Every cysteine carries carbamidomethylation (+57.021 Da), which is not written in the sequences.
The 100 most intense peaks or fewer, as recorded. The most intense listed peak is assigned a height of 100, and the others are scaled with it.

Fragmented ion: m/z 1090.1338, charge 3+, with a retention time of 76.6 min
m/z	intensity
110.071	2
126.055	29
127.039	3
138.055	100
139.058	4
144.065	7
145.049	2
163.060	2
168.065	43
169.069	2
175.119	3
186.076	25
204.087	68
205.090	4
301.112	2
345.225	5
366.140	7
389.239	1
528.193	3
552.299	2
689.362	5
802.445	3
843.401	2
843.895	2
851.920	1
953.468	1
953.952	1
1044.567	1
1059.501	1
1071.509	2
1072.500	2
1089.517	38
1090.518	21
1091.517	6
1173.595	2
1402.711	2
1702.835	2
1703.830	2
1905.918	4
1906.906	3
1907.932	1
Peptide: DNATQEEILHYLEK, glycosylated (about 1566 Da of glycan, composition uncertain) (good, 90%)
Observed mass: 3267.380 Da
Annotated peaks:
y3	389.239
y4	552.299
y5	689.362
y6	802.445
y8	1044.567
y9	1173.595
y11	1402.711
b3	301.112
HexNAc fragment	138.055
HexNAc fragment	144.065
HexNAc-2H2O	168.065
HexNAc-H2O	186.076
HexNAc	204.087
HexHexNAc	366.140
Hex2HexNAc	528.193
Y0++	851.920
Y1++	953.468
Y0	1702.835
Y1	1905.918
imm. H	110.071
HexNAc fragment M+1	139.058
HexNAc-2H2O M+1	169.069
HexNAc M+1	205.090
Y0 M+1	1703.830
Y1 M+1	1906.906

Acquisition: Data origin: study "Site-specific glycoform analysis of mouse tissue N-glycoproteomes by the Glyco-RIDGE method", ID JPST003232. Species: Mus musculus. Experimental condition: material: stomach. Cleavage enzyme: trypsin. Recorded on LTQ Orbitrap Velos.